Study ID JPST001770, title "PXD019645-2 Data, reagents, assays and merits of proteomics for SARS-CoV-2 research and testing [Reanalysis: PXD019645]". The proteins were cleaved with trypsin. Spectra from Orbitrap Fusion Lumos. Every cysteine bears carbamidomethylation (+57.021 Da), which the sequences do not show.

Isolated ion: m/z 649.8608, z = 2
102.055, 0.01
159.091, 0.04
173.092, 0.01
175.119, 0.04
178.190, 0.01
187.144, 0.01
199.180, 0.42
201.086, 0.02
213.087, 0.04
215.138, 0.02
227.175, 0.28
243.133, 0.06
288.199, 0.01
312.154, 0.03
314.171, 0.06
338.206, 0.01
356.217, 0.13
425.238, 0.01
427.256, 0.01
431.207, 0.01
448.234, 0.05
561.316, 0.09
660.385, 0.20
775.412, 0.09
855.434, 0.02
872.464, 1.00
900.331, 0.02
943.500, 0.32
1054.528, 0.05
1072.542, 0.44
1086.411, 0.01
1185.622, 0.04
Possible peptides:
#1 LLEAPDVLCLR (very high)
Modifications: only the fixed ones
Calculated mass: 1297.7064 Da
Intensity explained: 97%
Precursor neutral mass: 1297.707 Da
Order not fixed by the main ion series: none
Marked peaks:
175.119 → y1
288.199 → y2
448.234 → y3
561.316 → y4
660.385 → y5
775.412 → y6
872.464 → y7
943.500 → y8
1072.542 → y9
1185.622 → y10
227.175 → b2
356.217 → b3
427.256 → b4
431.207 → y3-17
855.434 → y7-17
1054.528 → y9-18
338.206 → b3-18
199.180 → a2
173.092 → int. EA-28
201.086 → int. EA
213.087 → int. PD
215.138 → int. LE-28
243.133 → int. LE
312.154 → int. PDV
314.171 → int. LEA
425.238 → int. PDVL
102.055 → Imm-E